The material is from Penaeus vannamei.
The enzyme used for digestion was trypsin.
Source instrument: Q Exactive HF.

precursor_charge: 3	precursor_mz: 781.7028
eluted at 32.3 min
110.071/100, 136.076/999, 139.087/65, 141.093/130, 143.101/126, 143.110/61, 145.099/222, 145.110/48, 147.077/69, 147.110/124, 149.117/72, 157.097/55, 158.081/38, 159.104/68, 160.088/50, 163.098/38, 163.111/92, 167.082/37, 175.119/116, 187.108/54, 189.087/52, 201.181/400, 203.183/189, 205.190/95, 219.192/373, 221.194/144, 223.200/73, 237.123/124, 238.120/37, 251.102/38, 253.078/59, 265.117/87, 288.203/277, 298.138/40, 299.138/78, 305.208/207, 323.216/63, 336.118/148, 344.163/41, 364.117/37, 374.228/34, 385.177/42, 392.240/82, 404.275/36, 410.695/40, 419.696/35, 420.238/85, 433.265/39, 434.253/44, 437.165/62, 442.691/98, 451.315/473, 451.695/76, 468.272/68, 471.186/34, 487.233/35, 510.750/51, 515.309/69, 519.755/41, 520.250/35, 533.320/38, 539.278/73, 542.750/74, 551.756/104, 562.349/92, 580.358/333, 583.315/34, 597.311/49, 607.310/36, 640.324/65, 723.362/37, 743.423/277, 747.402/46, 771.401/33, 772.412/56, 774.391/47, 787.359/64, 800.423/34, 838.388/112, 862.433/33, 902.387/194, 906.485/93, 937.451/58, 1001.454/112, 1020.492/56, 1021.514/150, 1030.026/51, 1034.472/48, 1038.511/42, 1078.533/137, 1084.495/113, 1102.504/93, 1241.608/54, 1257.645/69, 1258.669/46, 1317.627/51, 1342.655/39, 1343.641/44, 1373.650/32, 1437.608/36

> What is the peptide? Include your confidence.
{"[iTRAQ8plex]-SM[Oxidation]TM[Oxidation]DVTYGDYYEK[iTRAQ8plex]": "99%"}

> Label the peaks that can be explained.
451.315 (y1); 580.358 (y2); 743.423 (y3); 906.485 (y4); 1021.514 (y5); 1078.533 (y6); 1241.608 (y7); 1342.655 (y8); 392.240 (b1); 539.278 (b2); 640.324 (b3); 787.359 (b4); 902.387 (b5); 1001.454 (b6); 1102.504 (b7); 1437.608 (b10); 562.349 (y2-18); 723.362 (b4-64); 838.388 (b5-64); 937.451 (b6-64); 1084.495 (b7-18); 336.118 (int(YGD)); 364.117 (int(TM[Oxidation]D)); 437.165 (int(TYGD)); 136.076 (imm Y)

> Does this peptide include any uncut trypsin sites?
No, none.

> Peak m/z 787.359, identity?
The peak at m/z 787.359 is the ion b4, which here means the first 4 residues (SMTM), charge 1+.